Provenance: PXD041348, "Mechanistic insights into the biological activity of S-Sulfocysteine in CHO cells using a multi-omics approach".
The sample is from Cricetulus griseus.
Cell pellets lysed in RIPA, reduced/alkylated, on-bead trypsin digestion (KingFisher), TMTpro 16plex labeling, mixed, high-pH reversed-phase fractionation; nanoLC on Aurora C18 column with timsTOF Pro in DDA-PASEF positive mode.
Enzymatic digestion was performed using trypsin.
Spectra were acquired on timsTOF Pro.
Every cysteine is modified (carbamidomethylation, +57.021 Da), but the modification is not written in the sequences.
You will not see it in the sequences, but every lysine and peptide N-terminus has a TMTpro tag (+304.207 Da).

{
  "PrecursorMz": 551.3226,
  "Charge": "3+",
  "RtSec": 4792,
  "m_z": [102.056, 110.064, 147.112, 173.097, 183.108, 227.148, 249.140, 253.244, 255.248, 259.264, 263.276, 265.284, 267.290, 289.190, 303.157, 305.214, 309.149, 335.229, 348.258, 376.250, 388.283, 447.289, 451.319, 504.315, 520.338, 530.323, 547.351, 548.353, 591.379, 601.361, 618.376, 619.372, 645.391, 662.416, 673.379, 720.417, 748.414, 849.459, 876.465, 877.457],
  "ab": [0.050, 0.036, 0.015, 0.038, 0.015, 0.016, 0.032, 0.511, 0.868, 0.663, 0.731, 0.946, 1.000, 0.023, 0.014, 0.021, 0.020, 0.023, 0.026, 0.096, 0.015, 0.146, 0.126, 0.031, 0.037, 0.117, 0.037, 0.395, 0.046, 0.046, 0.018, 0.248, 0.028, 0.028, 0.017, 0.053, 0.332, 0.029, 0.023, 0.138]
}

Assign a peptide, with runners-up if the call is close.
AATAEELNPK
Conf.: almost certain, 99%

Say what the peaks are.
102.056: Imm-E; 305.214: tag ion; 348.258: a1; 376.250: b1; 447.289: b2; 451.319: y1; 520.338: a3; 530.323: b3-H2O; 591.379: a4; 601.361: b4-H2O; 619.372: b4; 645.391: y3-NH3; 662.416: y3; 720.417: a5; 748.414: b5; 849.459: a6; 877.457: b6

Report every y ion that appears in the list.
y1 and y3.

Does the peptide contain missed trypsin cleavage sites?
None.